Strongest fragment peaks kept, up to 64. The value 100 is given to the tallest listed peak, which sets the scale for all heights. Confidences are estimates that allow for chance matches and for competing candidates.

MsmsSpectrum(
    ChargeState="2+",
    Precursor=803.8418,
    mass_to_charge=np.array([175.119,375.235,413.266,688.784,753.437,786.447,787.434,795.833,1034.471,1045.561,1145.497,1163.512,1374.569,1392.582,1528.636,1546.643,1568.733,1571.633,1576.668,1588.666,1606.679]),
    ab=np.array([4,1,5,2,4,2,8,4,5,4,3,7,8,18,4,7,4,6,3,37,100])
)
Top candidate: VDNDENEHQLSLR with a calcium ion in place of two protons (+37.947 Da) (unlocalised)
How sure: about even
Observed mass: 1605.669 Da
Ions assigned: y1+ (175.119); y3+ (375.235); y6+ (753.437); y9+ (1163.512); y11+ (1392.582); y9-H2O+ (1145.497); y11-H2O+ (1374.569); prec+ (1606.679)

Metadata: The analysed material came from Mus musculus. Sample details: material: RNA pull-down eluate from differentiated neuronal cell lysate; extract: desthiobiotinylated RNA affinity purification. Proteolysis: trypsin. The data come from Q Exactive HF. Note that fragments of known charge are reported as if singly charged.